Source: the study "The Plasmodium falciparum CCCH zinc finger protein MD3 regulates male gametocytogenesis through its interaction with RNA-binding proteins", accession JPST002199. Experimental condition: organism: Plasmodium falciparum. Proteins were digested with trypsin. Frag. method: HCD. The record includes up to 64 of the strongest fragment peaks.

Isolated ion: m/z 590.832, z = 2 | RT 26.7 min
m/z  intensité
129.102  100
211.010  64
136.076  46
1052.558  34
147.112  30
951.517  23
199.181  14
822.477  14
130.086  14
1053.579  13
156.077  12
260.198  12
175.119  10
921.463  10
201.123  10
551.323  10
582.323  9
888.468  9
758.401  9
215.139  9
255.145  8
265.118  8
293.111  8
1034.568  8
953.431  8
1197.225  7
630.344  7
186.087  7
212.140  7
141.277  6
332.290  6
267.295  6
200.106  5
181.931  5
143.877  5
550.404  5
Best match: KTESLAQYLK, probability 99%
PTMs: none; Molecular formula: C53H89N13O17; Monoisotopic mass: 1179.6499 Da; Explained intensity: 61%; Bonds covered: 7 of 9; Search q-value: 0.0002; Observed mass: 1179.649 Da; Order not shown by the fragments: S4-A6
Labelled peaks:
* 129.102 = y1-H2O
* 130.086 = y1-NH3
* 136.076 = imm(Y)
* 147.112 = y1
* 201.123 = SL internal
* 212.140 = b2-H2O
* 260.198 = y2
* 551.323 = y4
* 582.323 = precursor-NH3^2
* 630.344 = b6
* 758.401 = b7
* 822.477 = y7
* 921.463 = b8
* 951.517 = y8
* 1034.568 = b9
* 1052.558 = y9